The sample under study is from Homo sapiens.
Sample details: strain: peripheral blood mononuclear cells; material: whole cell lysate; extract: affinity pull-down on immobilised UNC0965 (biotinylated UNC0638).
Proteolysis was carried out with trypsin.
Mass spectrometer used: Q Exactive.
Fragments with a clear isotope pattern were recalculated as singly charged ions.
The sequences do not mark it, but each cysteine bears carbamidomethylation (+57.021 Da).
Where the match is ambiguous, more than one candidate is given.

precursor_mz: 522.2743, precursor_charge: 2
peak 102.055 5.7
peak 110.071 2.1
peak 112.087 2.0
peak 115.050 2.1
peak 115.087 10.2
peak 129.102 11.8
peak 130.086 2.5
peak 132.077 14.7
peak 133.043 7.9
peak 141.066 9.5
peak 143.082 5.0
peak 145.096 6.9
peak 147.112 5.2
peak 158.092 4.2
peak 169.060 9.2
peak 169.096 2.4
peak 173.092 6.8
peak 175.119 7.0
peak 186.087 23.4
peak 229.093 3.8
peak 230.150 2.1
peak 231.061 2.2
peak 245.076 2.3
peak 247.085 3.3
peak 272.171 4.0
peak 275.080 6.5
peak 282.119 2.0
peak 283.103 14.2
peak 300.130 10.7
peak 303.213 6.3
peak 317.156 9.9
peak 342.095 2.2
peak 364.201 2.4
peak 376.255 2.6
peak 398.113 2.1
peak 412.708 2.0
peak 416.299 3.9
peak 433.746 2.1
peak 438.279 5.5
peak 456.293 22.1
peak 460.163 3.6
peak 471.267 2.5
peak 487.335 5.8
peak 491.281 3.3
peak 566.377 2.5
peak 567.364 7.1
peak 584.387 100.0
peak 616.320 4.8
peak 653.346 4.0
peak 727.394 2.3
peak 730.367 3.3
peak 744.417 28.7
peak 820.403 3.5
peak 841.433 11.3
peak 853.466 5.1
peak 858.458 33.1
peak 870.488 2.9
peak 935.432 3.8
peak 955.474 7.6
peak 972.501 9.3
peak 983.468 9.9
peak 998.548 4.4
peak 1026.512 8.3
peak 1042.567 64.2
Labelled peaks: imm(R-NH3) 112.087 | y1-H2O 129.102 | y1-NH3 130.086 | imm(C(cam)) 133.043 | y1 147.112 | a2 158.092 | b2-NH3 169.060 | internal PA 169.096 | b2 186.087 | internal NN 229.093 | internal NC-CO 247.085 | internal NC 275.080 | b3-H2O 282.119 | b3-NH3 283.103 | b3 300.130 | y2 303.213 | y6-NH3 2+ 364.201 | y3 416.299 | internal PALR 438.279 | b4 460.163 | y4 487.335 | y5-NH3 567.364 | y5 584.387 | y6-NH3 727.394 | y6 744.417 | y7-NH3 841.433 | y7 858.458 | y8-NH3 955.474 | y8 972.501
What it could be: {"ANNCPALRK": 0.99}
Modified residues: only the fixed ones | Molecular formula: C42H74N16O13S | Matched intensity: 58% | Taxon: Homo sapiens | Precursor neutral mass: 1042.534 Da | Peptide ends: one end was not made by the enzyme | Residues whose order the peaks leave open: none